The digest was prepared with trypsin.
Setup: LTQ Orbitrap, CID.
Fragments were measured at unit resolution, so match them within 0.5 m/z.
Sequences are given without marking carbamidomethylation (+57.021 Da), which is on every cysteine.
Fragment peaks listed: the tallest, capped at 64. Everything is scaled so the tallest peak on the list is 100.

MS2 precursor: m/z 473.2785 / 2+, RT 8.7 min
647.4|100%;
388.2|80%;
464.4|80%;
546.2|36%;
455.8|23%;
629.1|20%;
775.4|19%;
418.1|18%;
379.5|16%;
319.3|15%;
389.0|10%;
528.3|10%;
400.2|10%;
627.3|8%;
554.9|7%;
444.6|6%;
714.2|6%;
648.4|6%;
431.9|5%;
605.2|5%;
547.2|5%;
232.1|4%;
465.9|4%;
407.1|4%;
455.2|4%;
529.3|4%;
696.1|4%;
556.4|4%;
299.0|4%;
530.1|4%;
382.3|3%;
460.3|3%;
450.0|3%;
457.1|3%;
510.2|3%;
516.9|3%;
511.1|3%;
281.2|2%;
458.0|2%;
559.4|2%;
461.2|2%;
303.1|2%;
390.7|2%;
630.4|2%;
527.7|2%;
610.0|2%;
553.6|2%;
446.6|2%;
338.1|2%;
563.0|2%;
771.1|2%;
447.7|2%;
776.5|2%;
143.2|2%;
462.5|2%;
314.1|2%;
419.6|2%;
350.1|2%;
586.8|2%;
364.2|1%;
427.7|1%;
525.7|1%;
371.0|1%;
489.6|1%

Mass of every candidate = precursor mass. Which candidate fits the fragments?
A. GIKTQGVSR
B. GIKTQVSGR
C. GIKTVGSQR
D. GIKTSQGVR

Best fit: B

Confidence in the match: 99%
Assignments:
- y2, 232.1
- b3-H2O, 281.2
- y3, 319.3
- b4-H2O, 382.3
- y7++, 388.2
- b4, 400.2
- y4, 418.1
- precursor-H2O++, 464.4
- b5-H2O, 510.2
- b5, 528.3
- y5, 546.2
- y5 iso1, 547.2
- b6, 627.3
- y6, 647.4
- y6 iso1, 648.4
- y7, 775.4
- y7 iso1, 776.5